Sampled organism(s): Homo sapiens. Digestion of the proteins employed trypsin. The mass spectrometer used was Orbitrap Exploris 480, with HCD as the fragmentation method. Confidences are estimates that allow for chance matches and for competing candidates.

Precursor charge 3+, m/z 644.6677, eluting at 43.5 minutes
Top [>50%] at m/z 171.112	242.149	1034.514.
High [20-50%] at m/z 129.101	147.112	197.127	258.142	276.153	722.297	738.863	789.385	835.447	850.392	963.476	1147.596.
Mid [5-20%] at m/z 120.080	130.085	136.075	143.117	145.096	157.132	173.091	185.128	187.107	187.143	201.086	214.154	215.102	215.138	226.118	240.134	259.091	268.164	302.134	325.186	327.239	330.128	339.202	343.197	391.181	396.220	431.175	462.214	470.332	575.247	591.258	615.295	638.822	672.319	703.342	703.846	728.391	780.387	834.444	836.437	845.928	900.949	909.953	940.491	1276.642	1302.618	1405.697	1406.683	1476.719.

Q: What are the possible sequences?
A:
* LGALTAEEIALKMEADEK, confident

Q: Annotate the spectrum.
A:
b2+: 171.112
b3+: 242.149
y9+: 1034.514
y14++: 789.385
y2+: 276.153
y7+: 850.392
y6+: 722.297
y1+: 147.112
y1-H2O+: 129.101
y8+: 963.476
y13++: 738.863
y2-H2O+: 258.142
y10+: 1147.596
internal LT-H2O: 197.127
internal TA: 173.091
internal AL-CO: 157.132
a2+: 143.117
internal TAEE: 431.175
y11+: 1276.642
y12++ 13C: 703.846
y17++: 909.953
internal AEE: 330.128
y12++: 703.342
y4+: 462.214
y1-NH3+: 130.085
internal AE: 201.086
internal TAE: 302.134
internal LT: 215.138
y15++: 845.928
y5+: 591.258
internal TA-CO: 145.096
internal EE: 259.091
internal AL: 185.128
y13+: 1476.719
y11++: 638.822
internal GALT: 343.197
internal LT-CO: 187.143
y3+: 391.181
y14-H2O++: 780.387
y17-H2O++: 900.949
a3+: 214.154